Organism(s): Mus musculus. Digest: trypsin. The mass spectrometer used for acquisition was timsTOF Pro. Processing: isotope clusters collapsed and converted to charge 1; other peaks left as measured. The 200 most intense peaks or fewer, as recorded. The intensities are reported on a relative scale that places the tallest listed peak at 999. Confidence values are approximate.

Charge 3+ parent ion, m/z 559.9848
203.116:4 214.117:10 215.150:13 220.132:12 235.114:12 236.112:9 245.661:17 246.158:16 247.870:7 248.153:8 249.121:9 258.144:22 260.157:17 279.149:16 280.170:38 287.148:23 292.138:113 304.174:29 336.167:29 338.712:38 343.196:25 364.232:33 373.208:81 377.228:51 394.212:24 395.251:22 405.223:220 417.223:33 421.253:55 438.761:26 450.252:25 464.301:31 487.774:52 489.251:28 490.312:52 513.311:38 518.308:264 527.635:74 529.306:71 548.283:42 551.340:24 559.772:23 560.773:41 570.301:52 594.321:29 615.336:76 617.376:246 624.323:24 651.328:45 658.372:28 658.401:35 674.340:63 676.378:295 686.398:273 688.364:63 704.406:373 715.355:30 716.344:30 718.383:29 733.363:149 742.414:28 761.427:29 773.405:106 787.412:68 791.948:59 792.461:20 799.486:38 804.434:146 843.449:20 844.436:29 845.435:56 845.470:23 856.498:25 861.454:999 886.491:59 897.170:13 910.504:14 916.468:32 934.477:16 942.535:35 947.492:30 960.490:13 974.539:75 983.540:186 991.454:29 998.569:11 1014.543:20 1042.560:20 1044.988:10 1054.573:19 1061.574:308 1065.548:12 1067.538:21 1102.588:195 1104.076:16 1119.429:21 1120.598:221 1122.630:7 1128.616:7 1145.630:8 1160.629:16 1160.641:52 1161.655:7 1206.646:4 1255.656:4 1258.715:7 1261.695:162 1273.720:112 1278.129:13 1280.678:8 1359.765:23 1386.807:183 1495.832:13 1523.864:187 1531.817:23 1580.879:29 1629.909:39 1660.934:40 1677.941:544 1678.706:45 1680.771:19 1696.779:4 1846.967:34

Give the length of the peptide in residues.
It has 15 residues.

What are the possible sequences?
{"PGHLLVSIGQFRPEK": "99%"}

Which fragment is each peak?
b4++ = 203.116, y2-H2O = 258.144, b3 = 292.138, int FR = 304.174, int HLL = 364.232, y3 = 373.208, a4 = 377.228, y6-NH3++ = 394.212, b4 = 405.223, int GHLL = 421.253, y8++ = 487.774, a5 = 490.312, b5 = 518.308, y14+++ = 527.635, y4 = 529.306, b6 = 617.376, y5-H2O = 658.372, y5 = 676.378, b7-H2O = 686.398, b7 = 704.406, y6-NH3 = 787.412, b8-H2O = 799.486, y6 = 804.434, y7-H2O = 843.449, y7-NH3 = 844.436, b9-H2O = 856.498, y7 = 861.454, y8 = 974.539, y9 = 1061.574, y10 = 1160.641, y11 = 1273.720, y12 = 1386.807, y13 = 1523.864, y14 = 1580.879, precursor = 1677.941